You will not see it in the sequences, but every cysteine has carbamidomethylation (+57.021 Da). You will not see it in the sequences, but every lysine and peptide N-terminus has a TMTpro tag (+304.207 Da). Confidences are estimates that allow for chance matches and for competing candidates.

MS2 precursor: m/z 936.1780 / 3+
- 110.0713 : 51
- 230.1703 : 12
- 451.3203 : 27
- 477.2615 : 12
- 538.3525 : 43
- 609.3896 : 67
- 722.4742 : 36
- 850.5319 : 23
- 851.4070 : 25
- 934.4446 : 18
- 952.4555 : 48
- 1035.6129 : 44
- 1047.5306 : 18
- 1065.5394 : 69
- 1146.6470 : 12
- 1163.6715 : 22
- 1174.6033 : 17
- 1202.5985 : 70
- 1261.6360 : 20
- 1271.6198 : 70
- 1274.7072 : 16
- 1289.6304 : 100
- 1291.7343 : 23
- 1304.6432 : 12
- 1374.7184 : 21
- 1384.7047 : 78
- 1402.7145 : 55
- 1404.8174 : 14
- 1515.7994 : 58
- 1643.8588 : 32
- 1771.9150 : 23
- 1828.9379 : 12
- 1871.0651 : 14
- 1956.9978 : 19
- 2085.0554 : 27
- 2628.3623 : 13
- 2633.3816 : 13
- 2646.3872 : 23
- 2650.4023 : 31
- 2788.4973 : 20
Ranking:
1. GDTSGETLHSLIQQGQQIASK (prob. 0.99)
Modifications: only the fixed ones; Molecular formula: C107[13C]14H202N30[15N]4O41; Monoisotopic mass: 2805.5118 Da; Intensity explained: 89%; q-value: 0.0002; Observed mass: 2805.512 Da; Order not shown by the fragments: G1-D2, T3-E6
Peak labels:
- 110.0713 : 51 "H immonium"
- 230.1703 : 12 "?"
- 451.3203 : 27 "y1"
- 477.2615 : 12 "b2"
- 538.3525 : 43 "y2"
- 609.3896 : 67 "y3"
- 722.4742 : 36 "y4"
- 850.5319 : 23 "y5"
- 851.4070 : 25 "b6"
- 934.4446 : 18 "b7-H2O"
- 952.4555 : 48 "b7"
- 1035.6129 : 44 "y7"
- 1047.5306 : 18 "b8-H2O"
- 1065.5394 : 69 "b8"
- 1146.6470 : 12 "y8-NH3"
- 1163.6715 : 22 "y8"
- 1174.6033 : 17 "a9"
- 1202.5985 : 70 "b9"
- 1261.6360 : 20 "a10"
- 1271.6198 : 70 "b10-H2O"
- 1274.7072 : 16 "y9-NH3"
- 1289.6304 : 100 "b10"
- 1291.7343 : 23 "y9"
- 1304.6432 : 12 "?"
- 1374.7184 : 21 "a11"
- 1384.7047 : 78 "b11-H2O"
- 1402.7145 : 55 "b11"
- 1404.8174 : 14 "y10"
- 1515.7994 : 58 "b12"
- 1643.8588 : 32 "b13"
- 1771.9150 : 23 "b14"
- 1828.9379 : 12 "b15"
- 1871.0651 : 14 "?"
- 1956.9978 : 19 "b16"
- 2085.0554 : 27 "b17"
- 2628.3623 : 13 "?"
- 2633.3816 : 13 "?"
- 2646.3872 : 23 "?"
- 2650.4023 : 31 "?"
- 2788.4973 : 20 "?"

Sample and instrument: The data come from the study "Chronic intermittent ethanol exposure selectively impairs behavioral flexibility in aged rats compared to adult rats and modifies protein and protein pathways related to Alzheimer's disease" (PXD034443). The sample was sourced from Rattus norvegicus. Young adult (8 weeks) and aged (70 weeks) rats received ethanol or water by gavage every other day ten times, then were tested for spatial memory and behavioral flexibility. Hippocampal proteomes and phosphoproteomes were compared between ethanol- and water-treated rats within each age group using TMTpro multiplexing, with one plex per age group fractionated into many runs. Sample conditions: material: hippocampus; time: young adult (8 weeks old at start); tmt mix: ethanol gavage and water gavage rats; fraction: 5. Enzyme: trypsin. What were the spectra measured on? Q Exactive HF.